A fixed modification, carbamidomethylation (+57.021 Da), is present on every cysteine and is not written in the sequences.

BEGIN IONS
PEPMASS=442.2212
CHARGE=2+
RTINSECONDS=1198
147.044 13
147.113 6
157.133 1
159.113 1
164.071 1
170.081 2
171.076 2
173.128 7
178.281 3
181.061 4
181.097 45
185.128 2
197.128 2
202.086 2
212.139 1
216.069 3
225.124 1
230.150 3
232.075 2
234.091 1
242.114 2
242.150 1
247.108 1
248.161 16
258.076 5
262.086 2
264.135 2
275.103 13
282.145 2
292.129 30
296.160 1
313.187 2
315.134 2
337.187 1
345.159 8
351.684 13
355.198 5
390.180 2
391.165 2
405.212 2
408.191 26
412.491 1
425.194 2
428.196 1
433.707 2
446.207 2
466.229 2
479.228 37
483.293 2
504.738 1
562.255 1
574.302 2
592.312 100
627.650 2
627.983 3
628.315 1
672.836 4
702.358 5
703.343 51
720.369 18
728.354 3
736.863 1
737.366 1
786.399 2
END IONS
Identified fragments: {"147.113": "y(1)", "157.133": "internal LA-CO", "185.128": "internal LA", "230.150": "y(2)-H2O", "232.075": "internal AC", "234.091": "internal CT-CO", "242.150": "internal QL", "248.161": "y(2)", "262.086": "internal CT", "264.135": "a(2)", "275.103": "b(2)-NH3", "292.129": "b(2)", "313.187": "internal QLA", "345.159": "internal LAC", "351.684": "y(6)-H2O 2+", "390.180": "y(3)-H2O", "391.165": "y(3)-NH3", "405.212": "b(3)", "408.191": "y(3)", "433.707": "prec-NH3 2+", "446.207": "internal LACT", "479.228": "y(4)", "574.302": "y(5)-H2O", "592.312": "y(5)", "702.358": "y(6)-H2O", "703.343": "y(6)-NH3", "720.369": "y(6)"}
Match: YQLACTK, confident
PTMs: only the fixed ones
Share of listed intensity explained: 72%
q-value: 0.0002
Order not shown by the fragments: none

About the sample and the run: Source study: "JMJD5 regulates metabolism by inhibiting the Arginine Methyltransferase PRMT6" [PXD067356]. The study covers Homo sapiens and Mus musculus. Sample details: genotype: JMJD5 catalytically dead mutant. The digestion used trypsin. Instrument: Orbitrap Fusion Lumos (fragmentation by HCD).